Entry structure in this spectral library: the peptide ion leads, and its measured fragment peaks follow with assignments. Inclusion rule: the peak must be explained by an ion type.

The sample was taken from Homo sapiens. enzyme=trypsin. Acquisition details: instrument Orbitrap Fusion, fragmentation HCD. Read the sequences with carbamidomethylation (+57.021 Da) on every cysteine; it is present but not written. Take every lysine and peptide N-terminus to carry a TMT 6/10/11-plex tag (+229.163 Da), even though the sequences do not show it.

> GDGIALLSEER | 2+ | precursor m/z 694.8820
175.118;100 [y1]
230.170;92 [intact tag]
643.359;70 [b5]
987.543;56 [y9]
304.161;50 [y2]
756.445;49 [b6]
402.216;33 [b2]
572.321;31 [b4]
158.092;19 [y1-NH3]
544.323;17 [a4]
869.522;16 [b7]
459.240;13 [b3]
1085.595;13 [b9]
685.868;11 [precursor-H2O++]
817.437;11 [y7]
956.554;9 [b8]
287.133;9 [y2-NH3]
728.447;9 [a6]
286.147;9 [y2-H2O]
520.231;7 [y4]
503.205;7 [y4-NH3]
242.149;7 [int GIA]
Estimated probability: 99%

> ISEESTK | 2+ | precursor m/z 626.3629
230.170;100 [intact tag]
909.473;39 [y6]
315.259;24 [a1]
343.254;24 [b1]
376.275;17 [y1]
564.356;17 [y3]
688.371;15 [b4]
693.399;12 [y4]
477.321;11 [y2]
559.329;11 [b3]
775.406;8 [b5]
430.287;7 [b2]
822.444;7 [y5]
617.356;6 [precursor-H2O++]
531.335;6 [a3]
876.452;6 [b6]
660.378;4 [a4]
848.459;3 [a6]
891.453;3 [y6-H2O]
747.411;2 [a5]
858.438;2 [b6-H2O]
217.082;2 [int SE]
804.436;2 [y5-H2O]
402.292;2 [a2]
346.123;2 [int SEE]
541.313;1 [b3-H2O]
675.391;1 [y4-H2O]
Estimated probability: 99%

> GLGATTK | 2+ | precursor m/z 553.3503
230.170;100 [intact tag]
376.275;31 [y1]
287.191;26 [b1]
706.423;26 [y5]
578.366;22 [y3]
372.280;21 [a2]
528.335;19 [b4]
400.273;19 [b2]
457.295;18 [b3]
477.322;18 [y2]
629.385;14 [b5]
819.518;12 [y6]
649.409;9 [y4]
730.428;7 [b6]
500.342;7 [a4]
259.197;7 [a1]
544.344;6 [precursor-H2O++]
Estimated probability: 99%

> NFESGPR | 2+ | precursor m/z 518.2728
230.169;100 [intact tag]
255.145;72 [y2-NH3]
416.224;65 [y4]
620.320;63 [b3]
175.118;59 [y1]
764.377;47 [b5]
312.166;40 [y3-NH3]
344.212;38 [b1]
707.352;35 [b4]
491.280;33 [b2]
158.092;31 [y1-NH3]
463.279;20 [a2]
592.322;20 [a3]
692.329;19 [y6]
399.194;16 [y4-NH3]
272.169;14 [y2]
120.080;11 [imm F]
329.193;11 [y3]
545.266;10 [y5]
316.216;9 [a1]
509.761;9 [precursor-NH3++]
155.080;8 [int GP]
689.341;7 [b4-H2O]
Estimated probability: 99%

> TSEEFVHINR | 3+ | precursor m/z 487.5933
120.080;100 [imm F]
676.333;97 [b4]
539.303;74 [y4]
402.245;53 [y3]
547.291;44 [b3]
270.155;42 [y4++]
823.402;36 [b5]
175.118;30 [y1]
648.339;29 [a4]
230.169;28 [intact tag]
223.155;24 [int HI-CO]
638.370;21 [y5]
289.161;20 [y2]
795.408;20 [a5]
251.149;16 [int HI]
418.247;16 [b2]
519.295;12 [a3]
272.135;11 [y2-NH3]
331.216;10 [b1]
922.466;8 [b6]
785.441;7 [y6]
237.133;7 [int VH]
385.217;5 [y3-NH3]
158.092;5 [y1-NH3]
400.238;4 [b2-H2O]
319.691;4 [y5++]
894.470;3 [a6]
228.134;3 [int IN]
390.253;3 [a2]
384.201;3 [int FVH]
621.344;3 [y5-NH3]
658.324;3 [b4-H2O]
350.218;2 [int VHI]
303.223;2 [a1]
1130.562;2 [y9]
Estimated probability: 99%

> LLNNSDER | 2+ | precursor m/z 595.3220
304.161;100 [y2]
230.170;45 [intact tag]
175.118;43 [y1]
886.482;32 [b6]
343.253;26 [b1]
315.259;15 [a1]
570.379;14 [b3]
456.337;14 [b2]
847.390;12 [y7]
684.423;9 [b4]
158.092;8 [y1-NH3]
287.133;8 [y2-NH3]
869.452;6 [b6-NH3]
286.149;5 [y2-H2O]
734.304;5 [y6]
771.454;5 [b5]
586.802;3 [precursor-NH3++]
717.273;3 [y6-NH3]
428.340;3 [a2]
656.425;3 [a4]
603.233;2 [y5-NH3]
620.259;2 [y5]
830.365;2 [y7-NH3]
228.134;2 [int LN]
245.076;2 [int DE]
506.219;2 [y4]
402.160;2 [y3-NH3]
229.094;2 [int NN]
868.468;2 [b6-H2O]
542.384;1 [a3]
Estimated probability: 99%